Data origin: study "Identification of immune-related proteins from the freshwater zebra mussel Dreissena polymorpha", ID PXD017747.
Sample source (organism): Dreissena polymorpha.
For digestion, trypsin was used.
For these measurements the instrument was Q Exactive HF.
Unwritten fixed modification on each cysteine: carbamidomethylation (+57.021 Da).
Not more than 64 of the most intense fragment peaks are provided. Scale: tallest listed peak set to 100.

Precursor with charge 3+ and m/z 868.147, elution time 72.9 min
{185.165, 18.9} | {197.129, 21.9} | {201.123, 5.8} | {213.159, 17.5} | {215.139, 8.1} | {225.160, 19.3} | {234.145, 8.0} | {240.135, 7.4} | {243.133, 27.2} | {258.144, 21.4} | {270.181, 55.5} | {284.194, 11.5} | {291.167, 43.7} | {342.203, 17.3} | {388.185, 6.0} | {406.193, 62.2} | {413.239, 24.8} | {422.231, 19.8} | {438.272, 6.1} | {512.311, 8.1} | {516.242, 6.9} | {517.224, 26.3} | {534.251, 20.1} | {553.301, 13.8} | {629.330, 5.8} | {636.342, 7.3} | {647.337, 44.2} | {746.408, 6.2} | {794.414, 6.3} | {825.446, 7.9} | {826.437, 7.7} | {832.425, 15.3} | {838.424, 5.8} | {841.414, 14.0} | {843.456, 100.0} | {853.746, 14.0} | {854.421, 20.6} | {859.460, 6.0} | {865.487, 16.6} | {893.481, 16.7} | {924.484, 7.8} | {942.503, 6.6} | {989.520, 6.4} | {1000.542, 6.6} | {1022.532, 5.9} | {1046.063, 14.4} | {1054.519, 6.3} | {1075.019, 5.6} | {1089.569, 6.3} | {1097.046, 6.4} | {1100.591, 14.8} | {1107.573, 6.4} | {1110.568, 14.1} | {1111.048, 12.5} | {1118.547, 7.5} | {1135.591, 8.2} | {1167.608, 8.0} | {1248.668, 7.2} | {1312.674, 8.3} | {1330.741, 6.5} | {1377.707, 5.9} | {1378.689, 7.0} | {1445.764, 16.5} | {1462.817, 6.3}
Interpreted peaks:
234.145  y2 +SK
291.167  y3 +G
406.193  y4 +N(deam)
534.251  y5 +Q
647.337  y6 +L
746.408  y7 +V
843.456  y8 +P
422.231  y8^2
1100.591  y11 +TGV
1312.674  y13 +PD
989.520  y19^2
1046.063  y20^2 +L
270.181  b3 +VAV
512.311  b5 +LE
388.185  y4-18
516.242  y5-18
517.224  y5-17
629.330  y6-18
825.446  y8-18
826.437  y8-17
859.460  y17-18^2
185.165  int. VL-28
197.129  int. VP
213.159  int. VL
215.139  int. LE-28
240.135  int. TGV-18
243.133  int. LE
258.144  int. TGV
284.194  int. AVL
342.203  int. VLE
413.239  int. AVLE
438.272  int. PVLQ
553.301  int. PVLQN(deam)
636.342  int. PGRLPD
Best match: VAVLELNQPGRLPDTGVPVLQN(deam)GSK [0.99]
Elemental formula: C114H192N32O37
Explained intensity: 70%
Protein: Coronin (DPMN_056137, A0A9D4CSN0)
Residues: 55-79
Neutral mass: 2601.419 Da
Order taken from the database: V1-V3, L4-E5, N7-L12, P13-D14, T15-V17, S24-K25